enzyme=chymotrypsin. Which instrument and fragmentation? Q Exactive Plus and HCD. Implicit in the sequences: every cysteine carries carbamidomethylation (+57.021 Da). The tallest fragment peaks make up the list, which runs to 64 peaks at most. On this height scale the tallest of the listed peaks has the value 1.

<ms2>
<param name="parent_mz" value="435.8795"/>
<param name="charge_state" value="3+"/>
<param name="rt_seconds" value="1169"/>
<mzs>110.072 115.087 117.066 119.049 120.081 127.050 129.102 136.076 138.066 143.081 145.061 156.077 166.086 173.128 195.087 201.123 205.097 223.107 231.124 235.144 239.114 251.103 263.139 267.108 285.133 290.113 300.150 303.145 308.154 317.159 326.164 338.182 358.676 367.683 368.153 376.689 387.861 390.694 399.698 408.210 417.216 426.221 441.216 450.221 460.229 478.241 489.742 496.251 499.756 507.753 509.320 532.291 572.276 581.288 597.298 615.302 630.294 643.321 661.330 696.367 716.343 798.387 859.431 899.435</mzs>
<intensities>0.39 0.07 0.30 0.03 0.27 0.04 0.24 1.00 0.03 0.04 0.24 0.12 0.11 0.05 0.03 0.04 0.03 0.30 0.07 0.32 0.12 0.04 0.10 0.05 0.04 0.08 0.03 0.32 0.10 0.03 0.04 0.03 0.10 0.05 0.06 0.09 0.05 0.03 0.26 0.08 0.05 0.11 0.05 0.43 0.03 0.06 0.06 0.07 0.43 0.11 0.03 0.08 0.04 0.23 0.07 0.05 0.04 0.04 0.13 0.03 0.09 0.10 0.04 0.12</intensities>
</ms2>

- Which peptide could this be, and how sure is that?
  GSYVTHETKHF
Assignment confidence: 99%

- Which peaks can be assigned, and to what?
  [(166.086, "y1"), (303.145, "y2"), (532.291, "y4"), (661.330, "y5"), (798.387, "y6"), (399.698, "y6^2+"), (899.435, "y7"), (450.221, "y7^2+"), (499.756, "y8^2+"), (581.288, "y9^2+"), (387.861, "y9^3+"), (145.061, "b2"), (285.133, "y2-18"), (643.321, "y5-18"), (390.694, "y6-18^2+"), (441.216, "y7-18^2+"), (572.276, "y9-18^2+"), (127.050, "b2-18"), (290.113, "b3-18"), (117.066, "a2"), (173.128, "int(VT-28)"), (201.123, "int(VT)"), (223.107, "int(SY-28)"), (235.144, "int(YV-28)"), (239.114, "int(TH)"), (251.103, "int(SY)"), (263.139, "int(YV)"), (267.108, "int(HE)"), (338.182, "int(VTH)"), (496.251, "int(HETK)"), (110.072, "imm(H)"), (120.081, "imm(F)"), (136.076, "imm(Y)")]